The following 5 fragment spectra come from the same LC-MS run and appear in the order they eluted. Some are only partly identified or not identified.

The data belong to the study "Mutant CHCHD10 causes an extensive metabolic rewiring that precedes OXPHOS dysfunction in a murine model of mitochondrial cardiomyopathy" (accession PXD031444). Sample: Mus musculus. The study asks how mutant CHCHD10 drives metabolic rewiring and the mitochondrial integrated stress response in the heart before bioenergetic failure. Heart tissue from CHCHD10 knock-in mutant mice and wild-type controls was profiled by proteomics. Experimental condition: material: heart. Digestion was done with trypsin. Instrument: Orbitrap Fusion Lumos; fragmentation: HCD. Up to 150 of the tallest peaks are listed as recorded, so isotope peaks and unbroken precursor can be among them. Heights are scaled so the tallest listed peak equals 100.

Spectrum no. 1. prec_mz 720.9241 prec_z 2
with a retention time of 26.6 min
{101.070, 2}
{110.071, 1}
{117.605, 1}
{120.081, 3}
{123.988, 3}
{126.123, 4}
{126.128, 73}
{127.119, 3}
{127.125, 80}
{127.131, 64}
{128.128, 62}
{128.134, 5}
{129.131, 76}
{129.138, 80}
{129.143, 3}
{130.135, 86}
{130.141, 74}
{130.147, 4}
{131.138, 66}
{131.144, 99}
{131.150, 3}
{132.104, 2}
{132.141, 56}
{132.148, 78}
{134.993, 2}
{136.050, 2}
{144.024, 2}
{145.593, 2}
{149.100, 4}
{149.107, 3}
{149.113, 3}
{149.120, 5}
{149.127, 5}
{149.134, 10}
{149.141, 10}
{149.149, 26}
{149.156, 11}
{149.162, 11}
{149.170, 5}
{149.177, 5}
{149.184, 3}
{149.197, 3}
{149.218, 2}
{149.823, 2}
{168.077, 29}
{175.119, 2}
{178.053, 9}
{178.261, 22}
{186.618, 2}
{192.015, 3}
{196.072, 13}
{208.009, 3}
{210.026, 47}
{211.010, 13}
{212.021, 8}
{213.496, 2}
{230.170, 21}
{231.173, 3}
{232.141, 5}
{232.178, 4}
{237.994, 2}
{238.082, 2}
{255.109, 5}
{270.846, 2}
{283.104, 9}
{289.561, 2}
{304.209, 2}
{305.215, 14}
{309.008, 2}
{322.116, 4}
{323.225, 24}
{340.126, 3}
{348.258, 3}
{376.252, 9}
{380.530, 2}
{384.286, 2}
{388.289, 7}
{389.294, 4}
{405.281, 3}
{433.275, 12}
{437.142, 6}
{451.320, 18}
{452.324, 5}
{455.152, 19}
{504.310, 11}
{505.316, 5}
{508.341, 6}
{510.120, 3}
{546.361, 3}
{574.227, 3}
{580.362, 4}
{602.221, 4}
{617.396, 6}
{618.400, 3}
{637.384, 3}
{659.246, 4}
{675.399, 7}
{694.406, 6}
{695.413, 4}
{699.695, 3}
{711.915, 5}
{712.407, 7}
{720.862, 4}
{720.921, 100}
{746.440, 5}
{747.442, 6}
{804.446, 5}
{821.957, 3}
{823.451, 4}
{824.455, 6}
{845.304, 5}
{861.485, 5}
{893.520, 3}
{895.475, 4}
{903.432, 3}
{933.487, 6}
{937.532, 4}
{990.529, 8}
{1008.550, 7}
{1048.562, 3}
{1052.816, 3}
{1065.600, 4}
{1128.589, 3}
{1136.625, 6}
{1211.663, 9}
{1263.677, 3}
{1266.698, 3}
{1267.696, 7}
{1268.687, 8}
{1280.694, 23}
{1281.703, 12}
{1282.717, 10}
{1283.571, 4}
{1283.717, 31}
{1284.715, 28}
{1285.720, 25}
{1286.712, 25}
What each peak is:
126.123 tag reporter
126.128 tag reporter
127.119 tag reporter
127.125 tag reporter
127.131 tag reporter
128.128 tag reporter
128.134 tag reporter
129.131 tag reporter
129.138 tag reporter
129.143 tag reporter
130.135 tag reporter
130.141 tag reporter
130.147 tag reporter
131.138 tag reporter
131.144 tag reporter
131.150 tag reporter
132.141 tag reporter
132.148 tag reporter
305.215 cleaved tag
348.258 a1
376.252 b1
405.281 a2
433.275 b2
451.320 y1
452.324 y1 M+1
580.362 y2
637.384 y3
694.406 y4
695.413 y4 M+1
711.915 parent-H2O²⁺
712.407 parent-NH3²⁺
720.921 parent²⁺
747.442 b6
804.446 b7
861.485 b8
990.529 b9
1008.550 y8
1048.562 y9-NH3
1065.600 y9
Assignment: [+304.2071]-AGGAVSGGEK[+304.2071] - 35%; alternatively [+304.2071]-AQLENEK[+304.2071] via the M+1 peak - 25%; alternatively [+304.2071]-AGAGVSGGEK[+304.2071] - 5%

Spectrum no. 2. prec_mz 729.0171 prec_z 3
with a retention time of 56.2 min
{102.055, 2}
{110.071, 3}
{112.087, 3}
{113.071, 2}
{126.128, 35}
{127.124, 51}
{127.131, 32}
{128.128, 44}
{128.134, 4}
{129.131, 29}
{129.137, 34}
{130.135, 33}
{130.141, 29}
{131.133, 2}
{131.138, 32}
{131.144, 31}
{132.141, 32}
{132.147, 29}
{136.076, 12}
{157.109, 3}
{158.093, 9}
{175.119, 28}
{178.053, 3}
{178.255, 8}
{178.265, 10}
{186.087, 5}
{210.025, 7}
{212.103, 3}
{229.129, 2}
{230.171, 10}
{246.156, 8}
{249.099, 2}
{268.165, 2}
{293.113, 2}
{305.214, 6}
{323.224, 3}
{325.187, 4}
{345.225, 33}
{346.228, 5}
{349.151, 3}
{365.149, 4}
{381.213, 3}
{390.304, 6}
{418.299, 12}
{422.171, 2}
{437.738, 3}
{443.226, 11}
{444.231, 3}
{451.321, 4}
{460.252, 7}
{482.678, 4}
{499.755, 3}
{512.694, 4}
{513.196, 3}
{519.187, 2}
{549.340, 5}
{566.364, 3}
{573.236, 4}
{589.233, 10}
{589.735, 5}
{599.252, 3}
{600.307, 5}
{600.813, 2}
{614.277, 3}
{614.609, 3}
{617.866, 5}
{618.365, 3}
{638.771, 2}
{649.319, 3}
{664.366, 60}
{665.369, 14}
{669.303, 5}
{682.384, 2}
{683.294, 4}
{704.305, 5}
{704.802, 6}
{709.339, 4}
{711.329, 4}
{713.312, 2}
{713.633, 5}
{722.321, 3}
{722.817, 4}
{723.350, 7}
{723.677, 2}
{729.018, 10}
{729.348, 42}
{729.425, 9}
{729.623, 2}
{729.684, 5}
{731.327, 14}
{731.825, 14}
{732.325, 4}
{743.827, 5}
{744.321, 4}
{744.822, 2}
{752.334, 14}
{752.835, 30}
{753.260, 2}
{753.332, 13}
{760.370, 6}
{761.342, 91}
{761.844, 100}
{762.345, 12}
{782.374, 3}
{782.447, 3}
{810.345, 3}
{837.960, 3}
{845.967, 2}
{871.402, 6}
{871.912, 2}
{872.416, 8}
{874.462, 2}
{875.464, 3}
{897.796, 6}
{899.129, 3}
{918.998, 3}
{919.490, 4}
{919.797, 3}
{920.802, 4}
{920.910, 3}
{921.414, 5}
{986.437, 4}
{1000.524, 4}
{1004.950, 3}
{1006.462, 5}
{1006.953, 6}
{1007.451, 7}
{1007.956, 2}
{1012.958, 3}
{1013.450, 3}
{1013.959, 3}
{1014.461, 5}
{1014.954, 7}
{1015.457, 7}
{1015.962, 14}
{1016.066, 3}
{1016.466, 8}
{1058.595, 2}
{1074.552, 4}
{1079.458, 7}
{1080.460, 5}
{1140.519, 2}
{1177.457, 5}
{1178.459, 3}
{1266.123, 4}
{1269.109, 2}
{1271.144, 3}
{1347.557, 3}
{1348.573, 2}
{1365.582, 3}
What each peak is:
110.071 imm H
112.087 imm R-NH3
126.128 tag reporter
127.124 tag reporter
127.131 tag reporter
128.128 tag reporter
128.134 tag reporter
129.131 tag reporter
129.137 tag reporter
130.135 tag reporter
130.141 tag reporter
131.133 tag reporter
131.138 tag reporter
131.144 tag reporter
132.141 tag reporter
132.147 tag reporter
136.076 imm Y
157.109 y1-H2O
158.093 y1-NH3
175.119 y1
212.103 internal-PN
229.129 y2-NH3
246.156 y2
305.214 cleaved tag
325.187 internal-PNI
345.225 y3
346.228 y3 M+1
390.304 a1
418.299 b1
443.226 y4-NH3
444.231 y4-NH3 M+1
460.252 y4
512.694 y8-NH3²⁺
513.196 y8-NH3²⁺ M+1
549.340 b2
599.252 y10²⁺
664.366 b3
665.369 b3 M+1
704.305 y12-NH3²⁺
704.802 y12-NH3²⁺ M+1
729.018 parent³⁺
752.334 y13-H2O²⁺
752.835 y13-NH3²⁺
753.332 y13-NH3²⁺ M+1
760.370 y6
761.342 y13²⁺
761.844 y13²⁺ M+1
762.345 y13²⁺ M+2
810.345 y14-NH3²⁺
875.464 b5
920.910 b13²⁺
921.414 b13²⁺ M+1
Assignment: [+304.2071]-IMDPNIVGNEHYDVAR with a calcium ion in place of two protons (+37.947 Da) (unlocalised) - 90%
Taxon: Mus musculus

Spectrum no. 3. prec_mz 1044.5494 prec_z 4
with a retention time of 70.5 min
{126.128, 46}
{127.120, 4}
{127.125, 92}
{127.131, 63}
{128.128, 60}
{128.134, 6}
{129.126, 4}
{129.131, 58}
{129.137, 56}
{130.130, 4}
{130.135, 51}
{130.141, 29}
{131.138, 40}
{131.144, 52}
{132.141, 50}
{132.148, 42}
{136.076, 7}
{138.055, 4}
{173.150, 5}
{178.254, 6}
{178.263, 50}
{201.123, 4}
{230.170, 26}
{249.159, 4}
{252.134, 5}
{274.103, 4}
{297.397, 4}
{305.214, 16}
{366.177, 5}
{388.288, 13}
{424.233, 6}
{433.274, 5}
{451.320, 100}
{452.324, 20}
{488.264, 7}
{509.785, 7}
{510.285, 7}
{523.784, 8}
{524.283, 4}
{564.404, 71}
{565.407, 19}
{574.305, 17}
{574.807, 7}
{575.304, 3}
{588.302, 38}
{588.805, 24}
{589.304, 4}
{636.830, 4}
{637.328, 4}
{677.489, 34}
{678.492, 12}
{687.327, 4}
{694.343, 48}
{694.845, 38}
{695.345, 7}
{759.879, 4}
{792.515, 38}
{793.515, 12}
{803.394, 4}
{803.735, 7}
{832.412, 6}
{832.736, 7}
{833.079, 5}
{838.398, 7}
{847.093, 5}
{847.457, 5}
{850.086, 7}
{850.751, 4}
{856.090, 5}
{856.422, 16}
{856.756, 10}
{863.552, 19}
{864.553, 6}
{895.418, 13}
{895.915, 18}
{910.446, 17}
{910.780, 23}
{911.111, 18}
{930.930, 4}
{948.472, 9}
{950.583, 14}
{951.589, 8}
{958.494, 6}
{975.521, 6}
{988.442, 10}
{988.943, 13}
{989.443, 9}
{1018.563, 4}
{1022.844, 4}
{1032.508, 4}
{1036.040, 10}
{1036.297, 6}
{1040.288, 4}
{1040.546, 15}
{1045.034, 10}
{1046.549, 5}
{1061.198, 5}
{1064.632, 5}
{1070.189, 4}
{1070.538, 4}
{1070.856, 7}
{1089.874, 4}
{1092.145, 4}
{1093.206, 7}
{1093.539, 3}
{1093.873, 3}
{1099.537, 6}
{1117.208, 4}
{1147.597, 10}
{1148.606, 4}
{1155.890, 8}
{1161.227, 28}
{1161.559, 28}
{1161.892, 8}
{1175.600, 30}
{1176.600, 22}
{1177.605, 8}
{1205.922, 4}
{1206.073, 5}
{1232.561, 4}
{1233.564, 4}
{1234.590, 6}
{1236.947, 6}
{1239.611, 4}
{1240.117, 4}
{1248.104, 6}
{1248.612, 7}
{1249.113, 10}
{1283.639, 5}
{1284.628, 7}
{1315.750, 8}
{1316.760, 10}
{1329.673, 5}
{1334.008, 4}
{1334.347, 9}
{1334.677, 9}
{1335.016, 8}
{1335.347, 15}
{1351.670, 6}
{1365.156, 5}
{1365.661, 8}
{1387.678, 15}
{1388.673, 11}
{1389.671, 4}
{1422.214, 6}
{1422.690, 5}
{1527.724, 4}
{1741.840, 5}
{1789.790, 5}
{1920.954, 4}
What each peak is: nothing assigned
Assignment: unidentified

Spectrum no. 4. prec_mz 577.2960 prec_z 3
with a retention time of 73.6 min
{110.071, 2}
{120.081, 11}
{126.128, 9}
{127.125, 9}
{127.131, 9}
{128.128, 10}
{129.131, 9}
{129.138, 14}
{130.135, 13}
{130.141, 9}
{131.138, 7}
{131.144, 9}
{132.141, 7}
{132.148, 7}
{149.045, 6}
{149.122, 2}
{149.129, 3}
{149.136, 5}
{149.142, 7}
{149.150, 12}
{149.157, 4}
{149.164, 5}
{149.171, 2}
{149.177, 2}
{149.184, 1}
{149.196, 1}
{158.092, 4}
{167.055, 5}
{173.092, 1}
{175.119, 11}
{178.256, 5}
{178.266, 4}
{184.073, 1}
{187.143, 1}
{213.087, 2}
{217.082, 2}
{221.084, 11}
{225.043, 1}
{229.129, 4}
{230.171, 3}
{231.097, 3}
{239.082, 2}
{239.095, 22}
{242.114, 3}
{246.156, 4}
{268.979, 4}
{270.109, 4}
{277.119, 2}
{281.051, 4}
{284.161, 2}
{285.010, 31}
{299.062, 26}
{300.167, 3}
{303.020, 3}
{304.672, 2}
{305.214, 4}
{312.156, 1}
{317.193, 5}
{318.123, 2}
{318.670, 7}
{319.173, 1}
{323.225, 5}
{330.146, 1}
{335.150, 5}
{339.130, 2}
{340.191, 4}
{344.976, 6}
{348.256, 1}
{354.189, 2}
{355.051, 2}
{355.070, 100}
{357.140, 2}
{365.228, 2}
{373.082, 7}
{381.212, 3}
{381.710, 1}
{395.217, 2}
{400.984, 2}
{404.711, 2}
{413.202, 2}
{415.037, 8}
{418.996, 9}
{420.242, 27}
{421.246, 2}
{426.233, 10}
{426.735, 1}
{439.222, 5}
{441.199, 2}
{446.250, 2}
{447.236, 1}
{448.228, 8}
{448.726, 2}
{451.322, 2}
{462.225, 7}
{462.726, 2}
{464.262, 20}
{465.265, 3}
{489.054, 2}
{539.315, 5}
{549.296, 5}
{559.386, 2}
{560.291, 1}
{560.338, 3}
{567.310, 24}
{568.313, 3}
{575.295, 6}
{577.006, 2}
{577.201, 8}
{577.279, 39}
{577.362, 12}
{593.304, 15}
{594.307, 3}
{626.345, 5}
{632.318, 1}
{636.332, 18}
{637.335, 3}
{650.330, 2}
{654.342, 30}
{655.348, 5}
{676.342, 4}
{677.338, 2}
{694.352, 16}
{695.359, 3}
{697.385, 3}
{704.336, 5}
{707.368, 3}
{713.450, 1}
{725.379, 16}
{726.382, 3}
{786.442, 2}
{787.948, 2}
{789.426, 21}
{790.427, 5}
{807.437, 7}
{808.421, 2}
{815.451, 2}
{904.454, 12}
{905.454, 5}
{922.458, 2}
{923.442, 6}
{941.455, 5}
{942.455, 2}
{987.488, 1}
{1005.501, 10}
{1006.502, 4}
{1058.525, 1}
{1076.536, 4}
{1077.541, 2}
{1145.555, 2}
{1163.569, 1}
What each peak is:
120.081 imm F
126.128 tag reporter
127.125 tag reporter
127.131 tag reporter
128.128 tag reporter
129.131 tag reporter
129.138 tag reporter
130.135 tag reporter
130.141 tag reporter
131.138 tag reporter
131.144 tag reporter
132.141 tag reporter
132.148 tag reporter
158.092 y1-NH3
175.119 y1
213.087 internal-TE-H2O
229.129 y2-NH3
231.097 internal-TE
242.114 internal-SAT[-18.0106]
246.156 y2
270.109 internal-AT[-18.0106]D
277.119 internal-EF
300.167 y3-NH3
305.214 cleaved tag
312.156 internal-T[-18.0106]DL
317.193 y3
357.140 internal-SAT[-18.0106]D
395.217 y7-H2O²⁺
413.202 internal-T[-18.0106]DLT
420.242 b1
421.246 b1 M+1
446.250 y4-H2O
447.236 y4-NH3
464.262 y4
465.265 y4 M+1
539.315 a2
549.296 b2-H2O
567.310 b2
568.313 b2 M+1
575.295 y5-H2O
593.304 y5
594.307 y5 M+1
626.345 a3
636.332 b3-H2O
637.335 b3-H2O M+1
654.342 b3
655.348 b3 M+1
676.342 y6-H2O
694.352 y6
695.359 y6 M+1
697.385 a4
707.368 b4-H2O
725.379 b4
726.382 b4 M+1
789.426 y7-H2O
790.427 y7-H2O M+1
807.437 y7
808.421 b5
904.454 y8-H2O
905.454 y8-H2O M+1
922.458 y8
923.442 b6
987.488 y9-H2O
1005.501 y9
1006.502 y9 M+1
1058.525 y10-H2O
1076.536 y10
1077.541 y10 M+1
1145.555 y11-H2O
1163.569 y11
Assignment: [+304.2071]-DFSAT[-18.0106]DLTEFAAR - 50%; alternatively [+304.2071]-DFSATD[-18.0106]LTEFAAR - 35%
Same sequence; the site is what is uncertain.
Taxon: Mus musculus

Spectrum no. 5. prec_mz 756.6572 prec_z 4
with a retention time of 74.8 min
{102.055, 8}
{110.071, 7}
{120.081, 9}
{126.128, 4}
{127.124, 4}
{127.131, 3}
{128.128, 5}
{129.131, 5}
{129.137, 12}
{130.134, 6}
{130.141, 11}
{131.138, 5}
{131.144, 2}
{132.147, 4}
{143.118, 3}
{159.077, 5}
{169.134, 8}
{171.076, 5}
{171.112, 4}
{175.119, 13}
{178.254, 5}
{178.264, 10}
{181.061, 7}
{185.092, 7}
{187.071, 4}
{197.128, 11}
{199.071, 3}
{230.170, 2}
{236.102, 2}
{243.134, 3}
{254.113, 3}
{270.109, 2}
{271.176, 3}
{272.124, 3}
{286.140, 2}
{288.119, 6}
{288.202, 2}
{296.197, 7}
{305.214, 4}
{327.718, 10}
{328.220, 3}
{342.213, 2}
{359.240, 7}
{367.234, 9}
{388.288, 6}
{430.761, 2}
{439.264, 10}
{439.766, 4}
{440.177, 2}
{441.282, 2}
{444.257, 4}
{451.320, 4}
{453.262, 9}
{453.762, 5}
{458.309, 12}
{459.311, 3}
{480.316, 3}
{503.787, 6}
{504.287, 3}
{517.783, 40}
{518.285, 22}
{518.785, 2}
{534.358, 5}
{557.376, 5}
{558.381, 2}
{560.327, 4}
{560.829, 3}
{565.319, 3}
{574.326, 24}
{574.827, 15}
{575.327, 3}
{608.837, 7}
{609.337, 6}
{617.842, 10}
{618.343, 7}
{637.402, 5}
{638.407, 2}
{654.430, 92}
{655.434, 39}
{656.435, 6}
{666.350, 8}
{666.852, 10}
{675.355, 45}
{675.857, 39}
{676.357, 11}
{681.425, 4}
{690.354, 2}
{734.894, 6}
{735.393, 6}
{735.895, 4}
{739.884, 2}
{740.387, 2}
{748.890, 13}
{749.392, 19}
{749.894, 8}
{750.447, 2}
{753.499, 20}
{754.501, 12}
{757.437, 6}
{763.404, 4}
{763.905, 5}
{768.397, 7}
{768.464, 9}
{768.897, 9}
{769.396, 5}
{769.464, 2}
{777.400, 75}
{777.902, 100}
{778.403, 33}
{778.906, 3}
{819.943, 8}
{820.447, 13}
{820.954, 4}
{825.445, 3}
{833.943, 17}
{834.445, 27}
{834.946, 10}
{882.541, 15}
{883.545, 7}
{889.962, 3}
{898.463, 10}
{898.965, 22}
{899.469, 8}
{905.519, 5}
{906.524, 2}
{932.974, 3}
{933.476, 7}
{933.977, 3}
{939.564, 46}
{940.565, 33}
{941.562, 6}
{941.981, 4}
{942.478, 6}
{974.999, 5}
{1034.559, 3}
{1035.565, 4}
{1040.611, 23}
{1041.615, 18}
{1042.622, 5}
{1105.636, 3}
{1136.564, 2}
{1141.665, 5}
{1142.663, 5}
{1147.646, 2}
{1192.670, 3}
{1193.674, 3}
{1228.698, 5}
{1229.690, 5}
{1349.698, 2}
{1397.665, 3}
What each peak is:
102.055 imm E
110.071 imm H
120.081 imm F
126.128 tag reporter
127.124 tag reporter
127.131 tag reporter
128.128 tag reporter
129.131 tag reporter
129.137 tag reporter
130.134 tag reporter
130.141 tag reporter
131.138 tag reporter
131.144 tag reporter
132.147 tag reporter
143.118 internal-GL-CO
159.077 internal-TG
169.134 internal-VP-CO
171.112 internal-GL
175.119 y1
187.071 internal-GE
197.128 internal-VP
243.134 internal-EL
270.109 internal-TGE-H2O
271.176 y2-NH3
286.140 internal-GEV
288.119 internal-TGE
288.202 y2
296.197 internal-VPV
305.214 cleaved tag
327.718 y6²⁺
328.220 y6²⁺ M+1
342.213 y3-NH3
359.240 y3
367.234 internal-PVVA
441.282 y4-NH3
444.257 b5-H2O²⁺
453.262 b5²⁺
453.762 b5²⁺ M+1
458.309 y4
459.311 y4 M+1
480.316 internal-PVVAI
517.783 b6²⁺
518.285 b6²⁺ M+1
518.785 b6²⁺ M+2
534.358 b2
557.376 y5
558.381 y5 M+1
565.319 b7-H2O²⁺
574.326 b7²⁺
574.827 b7²⁺ M+1
575.327 b7²⁺ M+2
608.837 b8-H2O²⁺
609.337 b8-H2O²⁺ M+1
617.842 b8²⁺
618.343 b8²⁺ M+1
637.402 y6-NH3
638.407 y6-NH3 M+1
654.430 y6
655.434 y6 M+1
656.435 y6 M+2
666.350 b9-H2O²⁺
666.852 b9-H2O²⁺ M+1
675.355 b9²⁺
675.857 b9²⁺ M+1
676.357 b9²⁺ M+2
681.425 b3
739.884 b10-H2O²⁺
740.387 b10-H2O²⁺ M+1
748.890 b10²⁺
749.392 b10²⁺ M+1
749.894 b10²⁺ M+2
750.447 b4-H2O
753.499 y7
754.501 y7 M+1
768.397 b11-H2O²⁺
768.464 b4
768.897 b11-H2O²⁺ M+1
769.396 b11-H2O²⁺ M+2
769.464 b4 M+1
777.400 b11²⁺
777.902 b11²⁺ M+1
778.403 b11²⁺ M+2
778.906 b11²⁺ M+3
833.943 b12²⁺
834.445 b12²⁺ M+1
834.946 b12²⁺ M+2
882.541 y8
883.545 y8 M+1
898.463 b13²⁺
905.519 b5
906.524 b5 M+1
932.974 b14-H2O²⁺
933.476 b14-H2O²⁺ M+1
933.977 b14-H2O²⁺ M+2
939.564 y9
940.565 y9 M+1
941.562 y9 M+2
941.981 b14²⁺
942.478 b14²⁺ M+1
1034.559 b6
1040.611 y10
1041.615 y10 M+1
1042.622 y10 M+2
1141.665 y11
1142.663 y11 M+1
1147.646 b7
1228.698 y12
1349.698 b9
Assignment: [+304.2071]-KTFSHELSDFGLESTTGEVPVVAIR - 60%; alternatively K[+304.2071]TFSHELSDFGLESTTGEVPVVAIR - 35%
Same sequence; the site is what is uncertain.
Taxon: Mus musculus